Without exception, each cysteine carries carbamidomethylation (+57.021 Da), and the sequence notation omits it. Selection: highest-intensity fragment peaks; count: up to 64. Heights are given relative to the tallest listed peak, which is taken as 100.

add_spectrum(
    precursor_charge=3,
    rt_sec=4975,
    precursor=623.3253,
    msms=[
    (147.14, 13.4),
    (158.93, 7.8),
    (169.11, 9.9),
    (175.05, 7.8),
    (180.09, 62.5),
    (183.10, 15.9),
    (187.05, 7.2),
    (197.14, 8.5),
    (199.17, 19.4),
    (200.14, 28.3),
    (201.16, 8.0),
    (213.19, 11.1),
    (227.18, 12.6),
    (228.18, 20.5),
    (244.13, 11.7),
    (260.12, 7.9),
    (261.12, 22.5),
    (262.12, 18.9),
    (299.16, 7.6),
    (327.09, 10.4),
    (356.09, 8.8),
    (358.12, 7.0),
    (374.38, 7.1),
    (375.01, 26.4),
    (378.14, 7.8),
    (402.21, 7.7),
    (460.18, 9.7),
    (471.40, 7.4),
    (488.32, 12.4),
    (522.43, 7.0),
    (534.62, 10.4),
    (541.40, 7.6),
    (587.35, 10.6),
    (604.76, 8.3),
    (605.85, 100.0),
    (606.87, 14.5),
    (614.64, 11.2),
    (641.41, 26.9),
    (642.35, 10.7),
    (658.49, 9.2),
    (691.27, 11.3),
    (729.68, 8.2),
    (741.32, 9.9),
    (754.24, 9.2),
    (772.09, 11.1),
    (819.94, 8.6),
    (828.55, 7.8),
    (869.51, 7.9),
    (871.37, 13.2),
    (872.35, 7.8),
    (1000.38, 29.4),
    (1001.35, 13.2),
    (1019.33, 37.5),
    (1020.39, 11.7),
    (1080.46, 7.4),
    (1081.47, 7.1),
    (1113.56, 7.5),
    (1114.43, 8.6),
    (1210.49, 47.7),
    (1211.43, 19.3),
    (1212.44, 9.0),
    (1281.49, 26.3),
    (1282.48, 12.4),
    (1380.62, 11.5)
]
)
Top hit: LM[Oxidation]NIVAPIEDMHDILK (confident)
Mods: oxidation on M2
Error: -2.3 ppm
Bond coverage: 10 of 15
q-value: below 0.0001
Protein: V-type ATPase 116kDa subunit family protein (HMPREF0389_01297, D6GT59)
Species: Filifactor alocis
Observed mass: 1866.954 Da
Residues the ladder does not order: L1-M2, I4-V5, D10-D13
Explained peaks: 605.85 y10++, 1210.49 y10, 1000.38 y8, 641.41 y11++, 375.01 b3, 1281.49 y11, 261.12 b2, 1211.43 y10 isotope, 147.14 y1, 871.37 y7, 1001.35 y8 isotope, 488.32 y4 or b4, 1282.48 y11 isotope, 1380.62 y12 or b12, 691.27 y12++ or b12++, 587.35 b5, 460.18 a4, 658.49 b6, 260.12 y2, 872.35 y7 isotope, 1113.56 y9, 187.05 y3++, 358.12 b3-NH3

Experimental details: Species of origin: Filifactor alocis. The sample: material: cells; medium: fastidious anaerobe agar; time: 3 days; extract: tryptic digest (PreOmics iST). The proteins underwent trypsin digestion. The mass spectrometer used was Orbitrap Fusion, with HCD as the fragmentation method. Expect fragment mass errors of up to 0.5 m/z.